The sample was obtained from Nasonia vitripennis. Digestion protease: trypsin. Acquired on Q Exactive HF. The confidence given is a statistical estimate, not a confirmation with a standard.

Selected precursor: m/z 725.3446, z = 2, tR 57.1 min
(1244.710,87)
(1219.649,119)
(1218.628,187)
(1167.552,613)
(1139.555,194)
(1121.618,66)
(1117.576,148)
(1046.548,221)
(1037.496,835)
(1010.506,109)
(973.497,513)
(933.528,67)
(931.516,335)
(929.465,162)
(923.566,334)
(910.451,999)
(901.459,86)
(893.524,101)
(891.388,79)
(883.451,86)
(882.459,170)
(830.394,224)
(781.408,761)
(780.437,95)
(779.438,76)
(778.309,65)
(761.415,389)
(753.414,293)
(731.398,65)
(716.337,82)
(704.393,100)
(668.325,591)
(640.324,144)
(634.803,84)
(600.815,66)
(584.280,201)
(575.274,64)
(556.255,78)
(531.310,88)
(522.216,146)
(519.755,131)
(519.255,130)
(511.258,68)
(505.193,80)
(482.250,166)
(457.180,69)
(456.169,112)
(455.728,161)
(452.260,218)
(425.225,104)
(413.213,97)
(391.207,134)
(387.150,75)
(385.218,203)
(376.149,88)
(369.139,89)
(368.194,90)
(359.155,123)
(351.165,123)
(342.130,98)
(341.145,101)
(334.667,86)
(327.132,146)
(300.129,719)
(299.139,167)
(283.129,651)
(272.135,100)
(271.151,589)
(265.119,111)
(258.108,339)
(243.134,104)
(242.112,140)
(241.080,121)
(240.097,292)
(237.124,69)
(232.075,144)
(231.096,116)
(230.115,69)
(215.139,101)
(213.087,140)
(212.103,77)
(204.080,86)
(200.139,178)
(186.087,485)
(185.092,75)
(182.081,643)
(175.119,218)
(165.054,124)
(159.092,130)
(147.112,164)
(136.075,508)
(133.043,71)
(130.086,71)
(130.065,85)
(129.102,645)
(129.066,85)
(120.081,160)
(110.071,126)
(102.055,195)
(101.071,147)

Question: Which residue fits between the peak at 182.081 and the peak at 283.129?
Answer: The interval measures 101.048 and matches threonine (T), residue mass 101.048.

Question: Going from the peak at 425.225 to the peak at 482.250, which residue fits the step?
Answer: Peak-to-peak difference 57.025; matches glycine (G), residue mass 57.021.

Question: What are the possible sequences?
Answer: RNPGGWLEQETY - 0.99

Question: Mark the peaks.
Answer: 101.071 is immonium Q; 102.055 is immonium E; 136.075 is immonium Y; 159.092 is immonium W; 182.081 is y1+; 212.103 is int. PGG; 265.119 is y2-H2O+; 271.151 is b2+; 283.129 is y2+; 334.667 is b6++; 341.145 is int. QET-H2O; 359.155 is int. QET; 369.139 is int. EQE-H2O; 387.150 is int. EQE; 391.207 is b7++; 425.225 is b4+; 455.728 is b8++; 482.250 is b5+; 519.755 is b9++; 522.216 is y4-H2O+; 575.274 is b10-H2O++; 584.280 is b10++; 634.803 is b11++; 668.325 is b6+; 716.337 is precursor-H2O++; 753.414 is a7+; 781.408 is b7+; 882.459 is a8+; 910.451 is b8+; 1139.555 is a10+; 1167.552 is b10+